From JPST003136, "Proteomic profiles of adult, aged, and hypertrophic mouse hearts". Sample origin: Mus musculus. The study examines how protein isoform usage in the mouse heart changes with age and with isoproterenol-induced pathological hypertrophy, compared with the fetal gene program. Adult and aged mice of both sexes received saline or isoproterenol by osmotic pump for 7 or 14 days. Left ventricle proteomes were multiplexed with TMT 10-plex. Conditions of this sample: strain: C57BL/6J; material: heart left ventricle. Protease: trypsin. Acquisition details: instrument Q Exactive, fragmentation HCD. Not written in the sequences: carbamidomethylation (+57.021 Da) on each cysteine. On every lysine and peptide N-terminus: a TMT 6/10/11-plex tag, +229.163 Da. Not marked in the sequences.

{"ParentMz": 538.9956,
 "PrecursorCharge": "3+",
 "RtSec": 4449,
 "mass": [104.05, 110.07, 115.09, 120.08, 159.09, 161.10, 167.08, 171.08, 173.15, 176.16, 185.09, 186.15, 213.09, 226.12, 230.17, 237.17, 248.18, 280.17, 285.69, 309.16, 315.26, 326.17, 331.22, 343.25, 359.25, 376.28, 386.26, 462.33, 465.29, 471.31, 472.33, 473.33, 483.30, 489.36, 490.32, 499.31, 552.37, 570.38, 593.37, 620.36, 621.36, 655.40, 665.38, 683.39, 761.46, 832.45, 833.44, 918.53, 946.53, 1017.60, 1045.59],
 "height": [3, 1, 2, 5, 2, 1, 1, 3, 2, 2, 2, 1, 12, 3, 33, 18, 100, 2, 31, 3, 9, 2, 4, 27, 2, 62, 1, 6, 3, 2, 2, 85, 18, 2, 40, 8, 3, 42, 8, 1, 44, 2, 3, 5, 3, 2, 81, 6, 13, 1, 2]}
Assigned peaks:
- y1, 376.28
- y2, 473.33
- y2²⁺, 237.17
- y3, 570.38
- y3²⁺, 285.69
- b1, 343.25
- b2, 490.32
- b3, 621.36
- b5, 833.44
- b6, 946.53
- b7, 1045.59
- y1-NH3, 359.25
- y3-H2O, 552.37
- a1, 315.26
- a2, 462.33
- a3, 593.37
- a6, 918.53
- a7, 1017.60
- int. PN[Deamidated]-CO, 185.09
- int. PN[Deamidated], 213.09
- int. PN[Deamidated]L, 326.17
- M immonium, 104.05
- F immonium, 120.08
- tag ion, 230.17
Top candidate: LFMPN[Deamidated]LVPPK
Confidence in the match: 98%
Modifications: deamidation on N5; Formula: C72[13C]8H129N13[15N]2O17S; Calculated mass: 1613.9621 Da; Precursor mass error: +1.8 ppm; Share of listed intensity explained: 75%; Backbone bonds with an ion: 8 of 9; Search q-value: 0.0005; Source protein: Troponin T, cardiac muscle (Tnnt2, P50752); Protein's organism: Mus musculus; Stretches of unproven order: P4-N5